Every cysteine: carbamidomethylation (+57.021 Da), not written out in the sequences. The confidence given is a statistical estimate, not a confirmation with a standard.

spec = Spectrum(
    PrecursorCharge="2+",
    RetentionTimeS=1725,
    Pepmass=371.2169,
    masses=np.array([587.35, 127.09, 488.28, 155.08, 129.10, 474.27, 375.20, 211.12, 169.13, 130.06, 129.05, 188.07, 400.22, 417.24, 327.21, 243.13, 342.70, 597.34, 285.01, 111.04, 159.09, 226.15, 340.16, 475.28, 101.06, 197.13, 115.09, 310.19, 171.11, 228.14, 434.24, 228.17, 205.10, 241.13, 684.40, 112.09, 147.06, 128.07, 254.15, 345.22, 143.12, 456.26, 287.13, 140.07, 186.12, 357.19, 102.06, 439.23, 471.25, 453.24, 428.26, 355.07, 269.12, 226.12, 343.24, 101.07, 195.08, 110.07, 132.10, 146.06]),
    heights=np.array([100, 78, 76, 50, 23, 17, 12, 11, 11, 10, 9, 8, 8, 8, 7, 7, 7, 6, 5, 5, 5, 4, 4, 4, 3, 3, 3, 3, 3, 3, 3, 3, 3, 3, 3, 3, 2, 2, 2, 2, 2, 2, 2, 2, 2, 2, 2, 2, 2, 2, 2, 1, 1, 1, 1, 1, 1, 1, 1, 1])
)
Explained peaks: 488.28 [y4], 587.35 [y5 +V], 684.40 [y6 +P], 342.70 [y6++], 155.08 [b2 +GP], 254.15 [b3 +V], 471.25 [y4-NH3], 127.09 [a2], 226.15 [a3], 169.13 [int PV-CO], 197.13 [int PV], 112.09 [immonium R-NH3]
Assignment: GPVVDVR (confidence 60%); alternatively other (confidence 40%)

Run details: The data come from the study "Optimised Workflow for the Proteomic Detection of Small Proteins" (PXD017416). Species of origin: Bacillus subtilis subsp. subtilis str. 168. Cells sonicated; optional small-protein enrichment on 8.5 nm pore styrene-divinylbenzene resin; TCEP/iodoacetamide; digestion with trypsin, Lys-C or Arg-C (RapiGest in main experiment); C18 tips; nanoLC C18 20 cm; top20 CID on Orbitrap Elite or top10 HCD on Q Exactive. Sample details: strain: 168 trp+; material: cells (intracellular proteins); extract: Lys-C digest; method: Q Exactive, HCD. The sample was digested using trypsin. Ions fragmented via HCD.